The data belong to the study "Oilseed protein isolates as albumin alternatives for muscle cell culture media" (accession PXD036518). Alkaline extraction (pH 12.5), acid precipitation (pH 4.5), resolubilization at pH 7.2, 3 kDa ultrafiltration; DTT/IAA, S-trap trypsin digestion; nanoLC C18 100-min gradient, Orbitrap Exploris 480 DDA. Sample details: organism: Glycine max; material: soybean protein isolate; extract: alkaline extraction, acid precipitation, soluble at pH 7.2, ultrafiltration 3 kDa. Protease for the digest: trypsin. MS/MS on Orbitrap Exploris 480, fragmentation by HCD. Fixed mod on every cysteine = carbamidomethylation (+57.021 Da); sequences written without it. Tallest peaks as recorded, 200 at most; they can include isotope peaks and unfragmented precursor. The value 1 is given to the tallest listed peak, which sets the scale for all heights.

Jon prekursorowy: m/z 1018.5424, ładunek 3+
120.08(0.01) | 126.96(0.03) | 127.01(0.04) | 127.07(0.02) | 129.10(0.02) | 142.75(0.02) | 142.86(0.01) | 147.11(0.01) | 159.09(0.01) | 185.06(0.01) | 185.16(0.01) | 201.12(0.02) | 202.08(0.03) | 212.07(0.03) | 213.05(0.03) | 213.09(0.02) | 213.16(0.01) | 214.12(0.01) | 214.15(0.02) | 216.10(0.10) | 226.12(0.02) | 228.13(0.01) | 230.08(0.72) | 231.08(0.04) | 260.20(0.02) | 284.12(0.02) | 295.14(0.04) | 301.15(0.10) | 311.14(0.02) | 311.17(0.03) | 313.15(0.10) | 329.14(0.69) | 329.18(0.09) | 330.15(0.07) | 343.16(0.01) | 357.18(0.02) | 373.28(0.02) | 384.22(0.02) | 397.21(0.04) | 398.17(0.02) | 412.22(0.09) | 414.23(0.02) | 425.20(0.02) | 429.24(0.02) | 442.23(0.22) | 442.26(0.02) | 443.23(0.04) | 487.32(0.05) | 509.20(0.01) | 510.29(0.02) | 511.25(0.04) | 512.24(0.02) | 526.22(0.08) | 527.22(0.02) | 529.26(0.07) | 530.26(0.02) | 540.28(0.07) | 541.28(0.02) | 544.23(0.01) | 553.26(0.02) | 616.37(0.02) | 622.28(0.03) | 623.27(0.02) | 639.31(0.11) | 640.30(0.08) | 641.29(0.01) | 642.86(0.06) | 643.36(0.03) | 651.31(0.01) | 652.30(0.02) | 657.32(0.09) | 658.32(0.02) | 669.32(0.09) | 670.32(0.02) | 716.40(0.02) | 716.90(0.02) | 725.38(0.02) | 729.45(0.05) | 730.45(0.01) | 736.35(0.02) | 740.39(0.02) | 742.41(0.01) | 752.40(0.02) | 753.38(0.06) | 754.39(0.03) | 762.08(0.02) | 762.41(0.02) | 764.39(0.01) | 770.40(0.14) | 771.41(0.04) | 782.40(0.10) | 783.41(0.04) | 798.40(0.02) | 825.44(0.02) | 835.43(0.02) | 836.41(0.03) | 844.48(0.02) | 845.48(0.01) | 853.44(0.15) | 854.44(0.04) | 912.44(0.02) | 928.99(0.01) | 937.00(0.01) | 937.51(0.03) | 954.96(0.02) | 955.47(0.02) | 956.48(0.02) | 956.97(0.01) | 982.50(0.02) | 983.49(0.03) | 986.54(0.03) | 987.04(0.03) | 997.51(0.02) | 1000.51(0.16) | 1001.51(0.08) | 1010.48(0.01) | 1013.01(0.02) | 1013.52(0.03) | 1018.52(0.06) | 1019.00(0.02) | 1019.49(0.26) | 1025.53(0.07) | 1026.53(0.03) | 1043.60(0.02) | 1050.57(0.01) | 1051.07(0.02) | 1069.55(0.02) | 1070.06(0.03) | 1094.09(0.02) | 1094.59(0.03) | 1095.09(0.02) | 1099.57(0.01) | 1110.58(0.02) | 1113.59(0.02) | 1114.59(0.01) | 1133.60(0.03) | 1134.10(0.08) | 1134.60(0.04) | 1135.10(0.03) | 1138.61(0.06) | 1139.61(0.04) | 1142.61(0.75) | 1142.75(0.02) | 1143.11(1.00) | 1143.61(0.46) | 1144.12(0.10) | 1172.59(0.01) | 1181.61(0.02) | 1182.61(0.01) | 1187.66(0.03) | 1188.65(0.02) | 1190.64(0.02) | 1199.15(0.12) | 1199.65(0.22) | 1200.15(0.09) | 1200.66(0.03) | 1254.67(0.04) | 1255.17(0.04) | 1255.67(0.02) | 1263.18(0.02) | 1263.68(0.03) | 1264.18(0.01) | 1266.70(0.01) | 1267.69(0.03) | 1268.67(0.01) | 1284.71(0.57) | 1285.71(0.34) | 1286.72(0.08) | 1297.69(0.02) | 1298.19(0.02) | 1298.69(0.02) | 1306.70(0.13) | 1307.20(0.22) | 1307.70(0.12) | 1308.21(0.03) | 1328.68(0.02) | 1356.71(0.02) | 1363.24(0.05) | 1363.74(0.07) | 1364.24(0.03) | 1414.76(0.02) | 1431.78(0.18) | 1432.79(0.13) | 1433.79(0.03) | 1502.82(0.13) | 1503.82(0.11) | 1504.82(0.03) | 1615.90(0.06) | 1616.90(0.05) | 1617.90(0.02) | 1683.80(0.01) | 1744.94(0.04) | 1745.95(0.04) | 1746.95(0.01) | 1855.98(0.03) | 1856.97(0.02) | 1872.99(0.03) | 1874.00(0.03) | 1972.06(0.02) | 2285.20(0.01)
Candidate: DNVISQIPSQVQELAFPGSAKDIENLIK
Match confidence: 99%
Lower-ranked matches: n/a
Modifications: none; Elemental formula: C135H221N35O45; Calculated mass: 3052.6081 Da; Precursor mass error: -0.9 ppm; Matched intensity: 81%; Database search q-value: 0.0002; Neutral mass: 3052.605 Da
Annotated peaks:
120.08	imm F
129.10	y1-H2O
147.11	y1
185.16	int(VI-CO)
201.12	int(IS)
202.08	a2
212.07	b2-H2O
213.05	b2-NH3
213.16	int(VI)
214.12	int(NV)
216.10	int(SQ)
228.13	int(QV)
230.08	b2
231.08	b2 iso1
260.20	y2
295.14	int(PSQ-H2O)
301.15	a3
311.14	b3-H2O
311.17	int(ISQ-H2O)
313.15	int(PSQ)
329.14	b3
329.18	int(ISQ)
330.15	b3 iso1
357.18	int(VQE)
373.28	y3
412.22	int(PSQV)
414.23	y7-NH3^2+
425.20	b4-NH3
442.23	b4
442.26	int(ISQI)
443.23	b4 iso1
487.32	y4
511.25	b5-H2O
512.24	b5-NH3
529.26	b5
530.26	b5 iso1
540.28	int(PSQVQ)
541.28	int(PSQVQ) iso1
616.37	y5
639.31	b6-H2O
640.30	b6-NH3
642.86	y12^2+
643.36	y12^2+ iso1
657.32	b6
658.32	b6 iso1
669.32	int(PSQVQE)
670.32	int(PSQVQE) iso1
716.40	y13^2+
716.90	y13^2+ iso1
729.45	y6
730.45	y6 iso1
742.41	a7
753.38	b7-NH3
770.40	b7
771.41	b7 iso1
844.48	y7
845.48	y7 iso1
937.00	y17^2+
937.51	y17^2+ iso1
986.54	y18^2+
987.04	y18^2+ iso1
1043.60	y9
1050.57	y19^2+
1051.07	y19^2+ iso1
1094.09	y20^2+
1094.59	y20^2+ iso1
1095.09	y20^2+ iso2
1133.60	y21-H2O^2+
1134.10	y21-NH3^2+
1134.60	y21-NH3^2+ iso1
1135.10	y21-NH3^2+ iso2
1142.61	y21^2+
1143.11	y21^2+ iso1
1143.61	y21^2+ iso2
1144.12	y21^2+ iso3
1181.61	b11
1182.61	b11 iso1
1187.66	y11
1190.64	y22-NH3^2+
1199.15	y22^2+
1199.65	y22^2+ iso1
1200.15	y22^2+ iso2
1200.66	y22^2+ iso3
1254.67	y23-NH3^2+
1255.17	y23-NH3^2+ iso1
1255.67	y23-NH3^2+ iso2
1263.18	y23^2+
1263.68	y23^2+ iso1
1264.18	y23^2+ iso2
1266.70	y12-H2O
1267.69	y12-NH3
1284.71	y12
1285.71	y12 iso1
1286.72	y12 iso2
1297.69	y24-H2O^2+
1298.19	y24-H2O^2+ iso1
1298.69	y24-H2O^2+ iso2
1306.70	y24^2+
1307.20	y24^2+ iso1
1307.70	y24^2+ iso2
1308.21	y24^2+ iso3
1363.24	y25^2+
1363.74	y25^2+ iso1
1364.24	y25^2+ iso2
1414.76	y13-NH3
1431.78	y13
1432.79	y13 iso1
1433.79	y13 iso2
1502.82	y14
1503.82	y14 iso1
1504.82	y14 iso2
1615.90	y15
1616.90	y15 iso1
1617.90	y15 iso2
1744.94	y16
1745.95	y16 iso1
1746.95	y16 iso2
1855.98	y17-NH3
1856.97	y17-NH3 iso1
1872.99	y17
1874.00	y17 iso1
1972.06	y18